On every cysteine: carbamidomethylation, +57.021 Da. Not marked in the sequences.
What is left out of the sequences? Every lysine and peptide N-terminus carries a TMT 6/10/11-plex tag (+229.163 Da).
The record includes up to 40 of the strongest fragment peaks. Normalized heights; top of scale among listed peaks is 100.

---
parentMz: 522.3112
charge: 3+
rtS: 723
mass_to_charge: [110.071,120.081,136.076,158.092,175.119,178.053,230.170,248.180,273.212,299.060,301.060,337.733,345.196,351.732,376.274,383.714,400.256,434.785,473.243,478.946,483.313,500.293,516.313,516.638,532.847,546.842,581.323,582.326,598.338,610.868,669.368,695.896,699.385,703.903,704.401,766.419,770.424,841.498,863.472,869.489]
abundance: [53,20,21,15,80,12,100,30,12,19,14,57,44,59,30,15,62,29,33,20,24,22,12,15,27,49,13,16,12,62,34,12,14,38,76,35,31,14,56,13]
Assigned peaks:
175.119  y1
473.243  y4
669.368  y6
766.419  y7
383.714  y7^2
863.472  y8
610.868  y9^2
345.196  b1
351.732  b2^2
400.256  b3^2
546.842  b6^2
158.092  y1-NH3
516.313  precursor-H2O^3
516.638  precursor-NH3^3
230.170  whole tag
Proposed peptide: DKPPPVPSNR
Confidence in the match: 99%
Competing matches: none close
Mods: only the fixed ones | Error: -1.3 ppm | Explained intensity: 52% | Bonds covered: 6 of 9 | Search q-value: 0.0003 | Protein: E3 ubiquitin-protein ligase CBL (CBL, A0A8V0ZY53) | Organism: Gallus gallus | Residues the ladder does not order: P5-V6, P7-N9

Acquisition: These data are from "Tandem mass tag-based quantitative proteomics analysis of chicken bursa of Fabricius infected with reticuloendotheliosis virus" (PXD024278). Species of origin: Gallus gallus. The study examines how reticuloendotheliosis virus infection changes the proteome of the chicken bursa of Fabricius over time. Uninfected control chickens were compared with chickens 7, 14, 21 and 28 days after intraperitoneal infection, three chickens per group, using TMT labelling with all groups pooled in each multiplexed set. Sample conditions: strain: specific-pathogen-free chicken; material: bursa of Fabricius; fraction: 5. Digest: trypsin. Setup: Q Exactive Plus, HCD.